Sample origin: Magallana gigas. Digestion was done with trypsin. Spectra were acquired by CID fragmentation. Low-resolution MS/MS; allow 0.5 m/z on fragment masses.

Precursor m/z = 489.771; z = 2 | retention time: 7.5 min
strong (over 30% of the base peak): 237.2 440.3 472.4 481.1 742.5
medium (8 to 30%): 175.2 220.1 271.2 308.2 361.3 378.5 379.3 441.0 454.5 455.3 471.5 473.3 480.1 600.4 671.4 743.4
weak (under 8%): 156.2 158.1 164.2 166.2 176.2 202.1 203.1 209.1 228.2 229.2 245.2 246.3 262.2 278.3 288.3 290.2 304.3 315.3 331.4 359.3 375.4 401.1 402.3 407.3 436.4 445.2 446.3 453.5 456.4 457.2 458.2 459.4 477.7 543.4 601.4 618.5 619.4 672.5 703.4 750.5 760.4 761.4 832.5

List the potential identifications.
VHAAGPGLEK
Confidence: 99%

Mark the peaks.
y5 543.4
y6 600.4
y7 671.4
y8 742.5
y9^2+ 440.3
b2 237.2
b3 308.2
b4 379.3
b5 436.4
b8 703.4
b9 832.5
b2-NH3 220.1
b3-H2O 290.2
b4-H2O 361.3
a2 209.1
precursor-H2O^2+ 481.1
y6 isotope 601.4
y7 isotope 672.5
y8 isotope 743.4

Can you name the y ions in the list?
y5, y6, y7, y8 and y9.

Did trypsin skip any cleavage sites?
Zero.

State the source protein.
Filamin-C (CGI_10003521, K1PW06), residues 2614 to 2623 (shared; other genes: 2).

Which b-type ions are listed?
b2, b3, b4, b5, b8 and b9.